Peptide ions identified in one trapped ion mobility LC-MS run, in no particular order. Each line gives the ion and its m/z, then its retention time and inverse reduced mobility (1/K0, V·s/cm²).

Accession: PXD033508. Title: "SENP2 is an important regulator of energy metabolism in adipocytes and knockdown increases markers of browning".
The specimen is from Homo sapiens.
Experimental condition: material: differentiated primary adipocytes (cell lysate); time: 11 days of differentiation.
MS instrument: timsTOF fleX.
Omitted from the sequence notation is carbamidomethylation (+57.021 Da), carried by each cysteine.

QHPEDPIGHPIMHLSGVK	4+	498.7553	20.0	0.846
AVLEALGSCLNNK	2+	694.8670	34.8	0.967
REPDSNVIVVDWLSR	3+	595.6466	54.7	0.769
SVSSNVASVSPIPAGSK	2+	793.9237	20.4	1.006
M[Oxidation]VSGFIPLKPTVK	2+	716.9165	29.2	0.993
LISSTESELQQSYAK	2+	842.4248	23.1	1.043
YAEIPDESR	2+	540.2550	9.2	0.832
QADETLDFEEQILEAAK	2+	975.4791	65.6	1.120
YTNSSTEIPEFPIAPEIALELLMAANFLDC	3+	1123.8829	82.7	1.107
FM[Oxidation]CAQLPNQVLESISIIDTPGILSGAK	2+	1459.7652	79.6	1.430
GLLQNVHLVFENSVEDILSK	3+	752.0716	79.8	0.882
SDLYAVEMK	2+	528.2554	23.3	0.855
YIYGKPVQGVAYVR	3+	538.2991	23.0	0.842
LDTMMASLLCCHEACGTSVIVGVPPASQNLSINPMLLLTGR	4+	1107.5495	79.5	1.043
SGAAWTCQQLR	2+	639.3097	18.9	0.906
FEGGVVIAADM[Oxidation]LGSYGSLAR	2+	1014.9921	55.8	1.149
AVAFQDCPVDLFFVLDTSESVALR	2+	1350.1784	80.3	1.361
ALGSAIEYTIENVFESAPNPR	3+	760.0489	79.7	0.943
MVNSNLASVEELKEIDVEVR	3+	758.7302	49.6	0.939
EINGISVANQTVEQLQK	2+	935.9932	44.9	1.099
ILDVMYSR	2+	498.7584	28.3	0.827
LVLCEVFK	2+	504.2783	44.6	0.861
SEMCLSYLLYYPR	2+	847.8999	66.3	1.051
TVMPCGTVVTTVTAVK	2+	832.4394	34.8	1.023
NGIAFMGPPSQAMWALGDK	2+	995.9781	65.7	1.137
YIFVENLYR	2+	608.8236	47.5	0.919
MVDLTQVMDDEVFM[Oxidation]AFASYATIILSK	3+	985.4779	82.1	1.137
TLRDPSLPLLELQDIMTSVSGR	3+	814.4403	79.7	0.955
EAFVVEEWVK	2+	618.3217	51.6	0.880
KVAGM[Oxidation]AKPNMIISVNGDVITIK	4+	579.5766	40.3	0.873
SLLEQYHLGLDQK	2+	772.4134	38.7	1.029
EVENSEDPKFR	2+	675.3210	5.9	0.942
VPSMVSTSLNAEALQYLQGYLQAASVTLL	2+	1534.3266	81.6	1.495
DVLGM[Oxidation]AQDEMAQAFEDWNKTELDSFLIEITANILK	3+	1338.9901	81.7	1.205
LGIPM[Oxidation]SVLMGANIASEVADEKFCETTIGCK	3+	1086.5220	77.8	1.161
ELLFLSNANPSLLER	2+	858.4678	63.6	1.071
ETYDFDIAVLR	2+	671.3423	54.2	0.932